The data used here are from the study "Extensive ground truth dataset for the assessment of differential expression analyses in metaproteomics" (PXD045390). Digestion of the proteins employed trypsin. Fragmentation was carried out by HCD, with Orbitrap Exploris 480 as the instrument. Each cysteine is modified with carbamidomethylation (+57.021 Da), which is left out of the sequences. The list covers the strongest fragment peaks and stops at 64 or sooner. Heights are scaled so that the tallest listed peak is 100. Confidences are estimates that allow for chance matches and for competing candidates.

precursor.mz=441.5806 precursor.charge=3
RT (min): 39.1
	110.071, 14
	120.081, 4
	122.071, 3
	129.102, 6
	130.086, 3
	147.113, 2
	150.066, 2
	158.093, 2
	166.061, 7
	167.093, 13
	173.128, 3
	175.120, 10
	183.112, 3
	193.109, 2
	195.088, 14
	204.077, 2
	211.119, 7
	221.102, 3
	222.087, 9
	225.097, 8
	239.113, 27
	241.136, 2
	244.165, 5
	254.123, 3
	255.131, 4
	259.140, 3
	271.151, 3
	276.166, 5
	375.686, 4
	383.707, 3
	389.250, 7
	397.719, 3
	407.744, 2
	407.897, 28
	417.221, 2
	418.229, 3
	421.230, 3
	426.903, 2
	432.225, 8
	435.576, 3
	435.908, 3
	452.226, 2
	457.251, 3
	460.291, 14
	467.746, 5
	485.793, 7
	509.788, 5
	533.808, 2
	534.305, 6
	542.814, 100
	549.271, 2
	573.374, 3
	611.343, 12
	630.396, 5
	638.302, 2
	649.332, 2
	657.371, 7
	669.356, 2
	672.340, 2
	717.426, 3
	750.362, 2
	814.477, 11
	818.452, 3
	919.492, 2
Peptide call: THNRPSGLALTR (confidence 99%)
Molecular formula: C55H95N21O17 | Theoretical neutral mass: 1321.7215 Da | Precursor mass error: -1.1 ppm | Matched intensity: 68% | Bond coverage: 11 of 11 | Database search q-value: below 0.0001 | Precursor neutral mass: 1321.720 Da | Order not fixed by the main ion series: none
Annotation:
m/z 110.071: immonium H
m/z 158.093: y1-NH3
m/z 175.120: y1
m/z 211.119: a2
m/z 221.102: b2-H2O
m/z 239.113: b2
m/z 255.131: b4^2
m/z 259.140: y2-NH3
m/z 271.151: internal-NR
m/z 276.166: y2
m/z 375.686: b7^2
m/z 389.250: y3
m/z 407.744: y8^2
m/z 407.897: y11^3
m/z 432.225: b8^2
m/z 435.576: parent-H2O^3
m/z 435.908: parent-NH3^3
m/z 460.291: y4
m/z 467.746: b9^2
m/z 485.793: y9^2
m/z 533.808: y10-H2O^2
m/z 534.305: y10-NH3^2
m/z 542.814: y10^2
m/z 573.374: y5
m/z 611.343: y11^2
m/z 630.396: y6
m/z 717.426: y7
m/z 750.362: b7
m/z 814.477: y8